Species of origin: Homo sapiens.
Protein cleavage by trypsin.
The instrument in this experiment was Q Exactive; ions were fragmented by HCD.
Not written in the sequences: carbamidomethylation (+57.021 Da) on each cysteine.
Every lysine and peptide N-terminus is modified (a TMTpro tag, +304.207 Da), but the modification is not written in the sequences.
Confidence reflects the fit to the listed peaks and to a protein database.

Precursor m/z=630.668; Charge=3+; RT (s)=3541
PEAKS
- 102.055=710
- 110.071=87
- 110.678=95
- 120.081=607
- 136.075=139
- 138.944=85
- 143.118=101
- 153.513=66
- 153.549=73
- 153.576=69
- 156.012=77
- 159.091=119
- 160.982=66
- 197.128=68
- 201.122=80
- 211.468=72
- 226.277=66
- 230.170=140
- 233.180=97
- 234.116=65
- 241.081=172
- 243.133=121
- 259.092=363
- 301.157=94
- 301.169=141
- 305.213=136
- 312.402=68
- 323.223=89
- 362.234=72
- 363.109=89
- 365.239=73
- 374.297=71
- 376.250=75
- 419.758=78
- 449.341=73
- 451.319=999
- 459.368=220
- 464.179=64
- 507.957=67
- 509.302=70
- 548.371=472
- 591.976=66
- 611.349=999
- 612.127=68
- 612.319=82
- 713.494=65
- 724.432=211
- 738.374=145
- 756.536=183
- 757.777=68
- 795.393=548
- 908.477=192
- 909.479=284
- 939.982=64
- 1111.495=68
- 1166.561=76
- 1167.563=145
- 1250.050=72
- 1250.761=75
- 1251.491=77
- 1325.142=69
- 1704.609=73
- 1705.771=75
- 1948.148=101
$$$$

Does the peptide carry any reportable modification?
No, none.

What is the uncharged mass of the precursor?
1888.982 Da, the result of (m/z minus 1.00728) times 3.

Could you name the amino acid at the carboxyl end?
Lysine, i.e. K.

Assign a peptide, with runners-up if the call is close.
GFNDGLEELCK [firm, 99%]

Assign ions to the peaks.
102.06 immonium E; 120.08 immonium F; 305.21 intact tag; 362.23 b(1); 451.32 y(1); 509.30 b(2); 611.35 y(2); 724.43 y(3); 738.37 b(4); 795.39 b(5); 908.48 b(6); 1166.56 b(8)